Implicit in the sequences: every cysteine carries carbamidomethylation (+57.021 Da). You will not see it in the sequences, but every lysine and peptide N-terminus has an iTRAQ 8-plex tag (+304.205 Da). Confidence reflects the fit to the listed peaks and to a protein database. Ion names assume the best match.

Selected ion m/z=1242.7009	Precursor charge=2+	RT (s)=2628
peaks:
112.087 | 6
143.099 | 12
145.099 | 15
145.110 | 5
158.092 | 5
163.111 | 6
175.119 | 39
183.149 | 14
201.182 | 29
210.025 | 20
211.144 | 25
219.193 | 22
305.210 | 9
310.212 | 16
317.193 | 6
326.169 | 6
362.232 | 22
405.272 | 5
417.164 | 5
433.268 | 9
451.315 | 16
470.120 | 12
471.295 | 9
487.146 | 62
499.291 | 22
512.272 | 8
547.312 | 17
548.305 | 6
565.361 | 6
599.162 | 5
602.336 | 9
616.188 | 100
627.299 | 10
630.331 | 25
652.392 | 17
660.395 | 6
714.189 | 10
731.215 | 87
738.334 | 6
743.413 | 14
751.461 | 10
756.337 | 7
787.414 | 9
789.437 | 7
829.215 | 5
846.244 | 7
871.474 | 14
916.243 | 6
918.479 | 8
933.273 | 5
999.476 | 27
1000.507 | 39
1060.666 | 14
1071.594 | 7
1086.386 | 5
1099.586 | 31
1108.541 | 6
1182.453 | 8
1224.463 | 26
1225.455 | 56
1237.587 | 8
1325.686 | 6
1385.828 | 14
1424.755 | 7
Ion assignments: [(451.315, "y1 +K"), (565.361, "y2 +N"), (652.392, "y3 +S"), (751.461, "y4 +V"), (1060.666, "y7 +PLV"), (1385.828, "y10 +PEV"), (362.232, "b1 +G"), (499.291, "b2 +H"), (630.331, "b3 +M"), (743.413, "b4 +I"), (871.474, "b5 +Q"), (1000.507, "b6 +E"), (1099.586, "b7 +V"), (1325.686, "b9 +PE"), (1424.755, "b10 +V"), (471.295, "a2"), (602.336, "a3"), (1071.594, "a7"), (310.212, "internal VPL"), (326.169, "internal EVP"), (305.210, "cleaved tag")]
Possible sequences:
  GHMIQEVPEVPLVVSNK: 99%
Mods: only the fixed ones
Formula: C97[13C]14H186N28[15N]2O31S
Monoisotopic mass: 2483.4031 Da
Error: -6.4 ppm
Explained intensity: 30%
Bonds covered: 13 of 16
Precursor neutral mass: 2483.387 Da
Residues whose order the peaks leave open: P8-E9, P11-V13

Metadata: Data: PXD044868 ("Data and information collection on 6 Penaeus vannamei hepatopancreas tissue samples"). The material is from Penaeus vannamei. Sample conditions: material: hepatopancreas; treatment: white spot syndrome virus infection; time: 12 h post infection. The digest was prepared with trypsin. Mass spectrometer used: Q Exactive HF.